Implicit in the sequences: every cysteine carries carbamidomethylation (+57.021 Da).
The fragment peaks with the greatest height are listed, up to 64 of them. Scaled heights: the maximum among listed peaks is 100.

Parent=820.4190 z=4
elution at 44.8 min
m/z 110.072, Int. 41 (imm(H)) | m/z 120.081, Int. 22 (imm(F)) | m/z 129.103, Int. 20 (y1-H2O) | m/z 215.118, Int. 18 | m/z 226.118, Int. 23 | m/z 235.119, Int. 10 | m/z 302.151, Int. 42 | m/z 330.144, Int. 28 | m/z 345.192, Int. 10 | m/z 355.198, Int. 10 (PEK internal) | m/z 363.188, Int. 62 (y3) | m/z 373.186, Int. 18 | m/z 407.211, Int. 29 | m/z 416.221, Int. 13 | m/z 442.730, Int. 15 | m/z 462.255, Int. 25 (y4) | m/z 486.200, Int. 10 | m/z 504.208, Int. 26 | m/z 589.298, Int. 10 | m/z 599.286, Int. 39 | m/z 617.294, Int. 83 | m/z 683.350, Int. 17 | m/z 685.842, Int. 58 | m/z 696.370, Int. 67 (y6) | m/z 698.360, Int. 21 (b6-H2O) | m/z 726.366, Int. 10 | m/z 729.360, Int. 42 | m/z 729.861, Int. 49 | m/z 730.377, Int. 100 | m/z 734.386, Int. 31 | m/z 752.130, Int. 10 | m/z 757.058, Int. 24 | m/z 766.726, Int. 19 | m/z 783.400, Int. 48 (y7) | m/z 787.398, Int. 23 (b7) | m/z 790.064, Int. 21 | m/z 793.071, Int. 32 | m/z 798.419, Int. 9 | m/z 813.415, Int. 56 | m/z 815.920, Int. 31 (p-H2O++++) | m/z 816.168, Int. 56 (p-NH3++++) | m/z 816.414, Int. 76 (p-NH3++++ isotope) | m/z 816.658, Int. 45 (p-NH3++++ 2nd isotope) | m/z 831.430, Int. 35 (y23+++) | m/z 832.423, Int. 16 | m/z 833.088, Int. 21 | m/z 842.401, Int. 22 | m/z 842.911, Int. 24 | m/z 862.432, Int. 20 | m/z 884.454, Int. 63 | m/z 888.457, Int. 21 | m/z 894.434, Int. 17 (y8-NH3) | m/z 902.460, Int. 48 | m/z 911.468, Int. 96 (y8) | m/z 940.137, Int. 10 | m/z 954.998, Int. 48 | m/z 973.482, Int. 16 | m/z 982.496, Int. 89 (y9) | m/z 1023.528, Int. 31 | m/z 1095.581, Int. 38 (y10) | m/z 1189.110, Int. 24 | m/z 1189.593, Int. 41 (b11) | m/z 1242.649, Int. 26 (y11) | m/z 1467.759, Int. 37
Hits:
1. (ac)-WSSSLLAAPSFHSPEKLGVFLAQSPHVSEK	probable
PTMs: acetylation on the N-terminus | Calculated monoisotopic mass: 3277.6772 Da | Precursor error: -9.2 ppm | Explained intensity: 42% | Backbone bonds with an ion: 10 of 29 | Species: Homo sapiens | Neutral mass: 3277.647 Da | Order not shown by the fragments: W1-A7, A8-F11, H12-V19, P25-H26, S28-K30

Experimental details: Species: Homo sapiens. The peptides come from proteins digested with trypsin. Which fragmentation method? HCD.